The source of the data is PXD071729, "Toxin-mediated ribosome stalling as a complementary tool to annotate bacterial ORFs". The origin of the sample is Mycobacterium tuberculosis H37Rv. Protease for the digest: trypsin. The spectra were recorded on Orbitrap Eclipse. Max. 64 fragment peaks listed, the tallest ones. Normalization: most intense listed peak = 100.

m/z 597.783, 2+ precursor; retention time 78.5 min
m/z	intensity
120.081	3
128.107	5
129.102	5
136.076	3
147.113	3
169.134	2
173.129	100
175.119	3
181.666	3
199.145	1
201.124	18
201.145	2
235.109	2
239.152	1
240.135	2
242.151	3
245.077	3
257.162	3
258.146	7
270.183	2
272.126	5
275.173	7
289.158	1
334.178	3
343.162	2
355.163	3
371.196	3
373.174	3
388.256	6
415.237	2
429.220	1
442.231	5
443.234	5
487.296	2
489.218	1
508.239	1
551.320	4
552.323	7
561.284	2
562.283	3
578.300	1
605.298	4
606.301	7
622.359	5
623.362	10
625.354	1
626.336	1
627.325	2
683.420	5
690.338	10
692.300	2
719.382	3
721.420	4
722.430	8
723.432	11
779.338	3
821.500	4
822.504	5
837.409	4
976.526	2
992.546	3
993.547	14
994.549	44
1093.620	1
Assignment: EDLFGAC[+57.0215]LNR
Posterior probability: 0.90
Formula: C50H79N15O17S
Theoretical neutral mass: 1193.5499 Da
Explained intensity: 7%
Protein match: Possible transcriptional regulatory protein (Probably TetR-family) (Rv0238, O53661)
Residues: 57-66
Taxon: Mycobacterium tuberculosis
Neutral mass: 1193.551 Da
Interpreted peaks: 120.081: Imm-F, 175.119: y1, 245.077: b2, 289.158: y2, 562.283: y4, 690.338: y6, 837.409: y7
Likely co-fragmented peptide: RQEYDSMQAPVVGGVR [z=3] - 487.296: y5, 683.420: y7, 692.300: b5, 779.338: b6